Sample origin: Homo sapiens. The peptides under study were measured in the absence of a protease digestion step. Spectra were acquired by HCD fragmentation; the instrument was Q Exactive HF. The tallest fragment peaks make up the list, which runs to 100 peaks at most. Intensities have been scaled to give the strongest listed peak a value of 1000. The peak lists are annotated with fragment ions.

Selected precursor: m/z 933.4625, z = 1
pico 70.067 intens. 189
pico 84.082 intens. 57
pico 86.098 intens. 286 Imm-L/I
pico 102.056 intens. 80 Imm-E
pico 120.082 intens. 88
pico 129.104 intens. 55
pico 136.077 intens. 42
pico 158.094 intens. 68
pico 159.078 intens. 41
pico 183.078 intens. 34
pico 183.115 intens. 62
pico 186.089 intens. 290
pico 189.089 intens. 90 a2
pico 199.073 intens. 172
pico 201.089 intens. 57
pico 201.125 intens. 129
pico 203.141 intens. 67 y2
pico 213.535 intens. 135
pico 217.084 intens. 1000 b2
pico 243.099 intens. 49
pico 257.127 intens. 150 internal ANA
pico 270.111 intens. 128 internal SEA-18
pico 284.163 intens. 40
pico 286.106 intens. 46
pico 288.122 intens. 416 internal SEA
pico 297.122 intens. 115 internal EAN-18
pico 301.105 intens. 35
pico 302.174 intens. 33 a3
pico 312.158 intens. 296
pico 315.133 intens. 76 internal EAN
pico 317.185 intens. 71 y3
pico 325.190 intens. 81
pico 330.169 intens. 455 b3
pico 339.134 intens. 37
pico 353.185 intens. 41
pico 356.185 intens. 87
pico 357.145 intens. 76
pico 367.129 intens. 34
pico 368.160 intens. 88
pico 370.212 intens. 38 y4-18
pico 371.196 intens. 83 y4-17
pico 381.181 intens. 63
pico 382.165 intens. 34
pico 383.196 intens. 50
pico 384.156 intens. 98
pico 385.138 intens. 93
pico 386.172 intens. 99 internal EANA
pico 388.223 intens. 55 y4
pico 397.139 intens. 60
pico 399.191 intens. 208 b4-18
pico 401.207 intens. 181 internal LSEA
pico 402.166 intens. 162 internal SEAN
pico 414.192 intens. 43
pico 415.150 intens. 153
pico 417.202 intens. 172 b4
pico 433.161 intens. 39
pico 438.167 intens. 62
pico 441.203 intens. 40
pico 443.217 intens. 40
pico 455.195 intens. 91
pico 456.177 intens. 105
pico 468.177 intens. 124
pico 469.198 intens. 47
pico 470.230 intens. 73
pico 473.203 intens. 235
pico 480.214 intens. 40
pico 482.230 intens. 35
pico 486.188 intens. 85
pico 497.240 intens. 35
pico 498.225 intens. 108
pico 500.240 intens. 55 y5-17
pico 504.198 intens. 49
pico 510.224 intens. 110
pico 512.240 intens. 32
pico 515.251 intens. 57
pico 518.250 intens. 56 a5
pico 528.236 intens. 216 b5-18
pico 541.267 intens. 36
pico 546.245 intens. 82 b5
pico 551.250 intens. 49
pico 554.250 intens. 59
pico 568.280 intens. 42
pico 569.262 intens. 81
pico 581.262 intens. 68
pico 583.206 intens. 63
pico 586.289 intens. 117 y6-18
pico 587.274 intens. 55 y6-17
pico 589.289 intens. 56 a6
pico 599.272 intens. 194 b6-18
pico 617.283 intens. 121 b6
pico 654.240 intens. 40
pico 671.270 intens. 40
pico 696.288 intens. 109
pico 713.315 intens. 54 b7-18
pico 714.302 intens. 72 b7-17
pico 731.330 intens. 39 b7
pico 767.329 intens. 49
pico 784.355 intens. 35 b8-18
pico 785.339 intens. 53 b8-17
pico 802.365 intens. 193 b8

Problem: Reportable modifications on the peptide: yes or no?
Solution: Nope.

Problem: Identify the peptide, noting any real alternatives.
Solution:
1. SELSEANAL (99%)

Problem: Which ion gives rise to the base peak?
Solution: You are looking at b2 at m/z 217.084, which corresponds to the first 2 residues (SE), charge 1+.